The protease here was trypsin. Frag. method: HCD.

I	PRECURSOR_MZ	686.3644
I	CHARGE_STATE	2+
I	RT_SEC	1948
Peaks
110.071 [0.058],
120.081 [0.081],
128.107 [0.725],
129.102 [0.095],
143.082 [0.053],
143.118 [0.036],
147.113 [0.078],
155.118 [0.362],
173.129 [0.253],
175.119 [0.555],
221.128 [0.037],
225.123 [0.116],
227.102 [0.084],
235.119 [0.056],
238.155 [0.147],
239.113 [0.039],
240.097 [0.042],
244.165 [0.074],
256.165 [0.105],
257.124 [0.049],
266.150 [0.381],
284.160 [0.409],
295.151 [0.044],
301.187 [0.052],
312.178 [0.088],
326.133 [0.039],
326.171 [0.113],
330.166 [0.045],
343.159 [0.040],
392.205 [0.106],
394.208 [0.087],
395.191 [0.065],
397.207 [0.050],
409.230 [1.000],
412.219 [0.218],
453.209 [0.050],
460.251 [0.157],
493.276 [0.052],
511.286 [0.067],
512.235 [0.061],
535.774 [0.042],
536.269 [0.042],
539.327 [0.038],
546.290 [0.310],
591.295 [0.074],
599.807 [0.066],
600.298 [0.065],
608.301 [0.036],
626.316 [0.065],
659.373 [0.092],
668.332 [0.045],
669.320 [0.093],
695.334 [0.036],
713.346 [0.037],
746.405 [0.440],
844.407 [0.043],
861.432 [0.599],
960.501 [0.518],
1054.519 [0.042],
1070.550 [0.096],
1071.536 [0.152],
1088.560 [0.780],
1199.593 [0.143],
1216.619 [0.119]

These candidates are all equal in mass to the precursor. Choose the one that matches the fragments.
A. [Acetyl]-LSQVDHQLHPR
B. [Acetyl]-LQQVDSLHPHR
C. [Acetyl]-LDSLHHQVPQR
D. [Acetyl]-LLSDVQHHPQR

Option: B; peptide: [Acetyl]-LQQVDSLHPHR. Count the b and y ions that match: 3 for A, 15 for B, 3 for C and 2 for D.

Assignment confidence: fairly high
Peak annotations: y3 at 409.23, y9 at 1088.56, a1 at 128.11, y7 at 861.43, y1 at 175.12, y8 at 960.50, y6 at 746.41, b2 at 284.16, b2-H2O at 266.15, y4 at 546.29, b3 at 412.22, y9-NH3 at 1071.54, y10-NH3 at 1199.59, y10 at 1216.62, y3-NH3 at 392.21, a2 at 256.17, y9-H2O at 1070.55, y5 at 659.37, y2 at 312.18, b3-H2O at 394.21, b4 at 511.29, y10-H2O²⁺ at 599.81, y10-NH3²⁺ at 600.30, b5 at 626.32, b3-NH3 at 395.19, immonium H at 110.07, internal HP at 235.12, b4-H2O at 493.28, internal DSLH at 453.21, internal QQ at 257.12, y2-NH3 at 295.15, y7-NH3 at 844.41, y9-H2O²⁺ at 535.77, y9-NH3²⁺ at 536.27, internal QVD at 343.16, b6 at 713.35, b6-H2O at 695.33, b5-H2O at 608.30